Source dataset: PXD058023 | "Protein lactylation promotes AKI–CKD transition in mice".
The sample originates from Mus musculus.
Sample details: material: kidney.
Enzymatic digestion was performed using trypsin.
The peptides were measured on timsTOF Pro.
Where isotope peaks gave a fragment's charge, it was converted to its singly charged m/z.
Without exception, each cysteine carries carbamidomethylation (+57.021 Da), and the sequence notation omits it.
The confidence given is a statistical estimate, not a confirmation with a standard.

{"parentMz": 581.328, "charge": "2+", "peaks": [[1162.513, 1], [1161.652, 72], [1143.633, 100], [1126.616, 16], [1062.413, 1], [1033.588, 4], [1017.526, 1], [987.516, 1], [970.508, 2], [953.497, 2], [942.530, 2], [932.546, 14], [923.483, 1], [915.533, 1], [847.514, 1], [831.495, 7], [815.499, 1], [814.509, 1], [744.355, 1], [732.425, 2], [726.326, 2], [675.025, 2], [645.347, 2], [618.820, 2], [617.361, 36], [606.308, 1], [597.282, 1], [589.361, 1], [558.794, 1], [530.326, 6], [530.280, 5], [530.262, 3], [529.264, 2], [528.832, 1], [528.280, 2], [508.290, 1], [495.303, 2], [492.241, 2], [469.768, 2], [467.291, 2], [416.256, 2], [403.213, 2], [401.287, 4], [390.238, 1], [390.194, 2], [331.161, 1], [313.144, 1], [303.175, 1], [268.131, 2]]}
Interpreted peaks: [(401.287, "y(3) +LLR"), (530.326, "y(4) +E"), (617.361, "y(5) +S"), (831.495, "y(6) +K[hydroxyisobutyryl]"), (416.256, "y(6)(2+)"), (932.546, "y(7) +T"), (1033.588, "y(8) +T"), (331.161, "b(3) +QTT"), (987.516, "b(8)"), (508.290, "y(8)-18(2+)"), (744.355, "b(6)-17"), (970.508, "b(8)-17"), (1161.652, "p")]
Match: QTTK[hydroxyisobutyryl]SELLR
Estimated probability: 90%
Modifications: hydroxyisobutyrylation on K4
Share of listed intensity explained: 47%
Protein match: Small ribosomal subunit protein mS31 (Mrps31, Q61733)
Position in protein: 160-168
Taxon: Mus musculus